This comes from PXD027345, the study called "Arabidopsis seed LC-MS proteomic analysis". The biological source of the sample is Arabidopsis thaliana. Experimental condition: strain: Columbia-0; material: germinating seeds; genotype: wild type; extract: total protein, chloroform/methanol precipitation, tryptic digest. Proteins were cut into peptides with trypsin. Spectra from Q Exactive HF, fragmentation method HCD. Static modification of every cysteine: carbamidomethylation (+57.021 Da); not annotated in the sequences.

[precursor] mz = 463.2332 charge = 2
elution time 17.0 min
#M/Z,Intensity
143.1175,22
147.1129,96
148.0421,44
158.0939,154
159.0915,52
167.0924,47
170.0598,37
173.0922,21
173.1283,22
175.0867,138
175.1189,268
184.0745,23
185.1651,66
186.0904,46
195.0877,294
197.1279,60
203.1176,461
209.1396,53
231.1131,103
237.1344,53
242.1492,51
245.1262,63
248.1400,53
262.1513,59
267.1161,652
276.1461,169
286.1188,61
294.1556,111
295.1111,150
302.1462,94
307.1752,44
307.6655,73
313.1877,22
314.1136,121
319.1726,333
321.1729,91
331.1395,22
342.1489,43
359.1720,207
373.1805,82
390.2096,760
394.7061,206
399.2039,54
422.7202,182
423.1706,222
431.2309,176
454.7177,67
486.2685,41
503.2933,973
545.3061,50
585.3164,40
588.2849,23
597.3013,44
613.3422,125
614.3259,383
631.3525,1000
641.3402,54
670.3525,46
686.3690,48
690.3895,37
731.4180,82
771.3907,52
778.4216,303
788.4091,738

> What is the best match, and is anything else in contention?
M(ox)FQLAGSR - near certain

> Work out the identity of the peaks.
158.0939 y1-NH3, 175.1189 y1, 231.1131 b2-CH4SO, 242.1492 int(QL), 245.1262 y2-NH3, 262.1513 y2, 267.1161 a2, 295.1111 b2, 302.1462 y3-NH3, 307.1752 y6-H2O²⁺, 307.6655 y6-NH3²⁺, 313.1877 int(QLA), 319.1726 y3, 359.1720 b3-CH4SO, 373.1805 y4-NH3, 390.2096 y4, 423.1706 b3, 431.2309 parent-CH4SO²⁺, 454.7177 parent-NH3²⁺, 486.2685 y5-NH3, 503.2933 y5, 613.3422 y6-H2O, 614.3259 y6-NH3, 631.3525 y6, 778.4216 y7

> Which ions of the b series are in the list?
b2 and b3.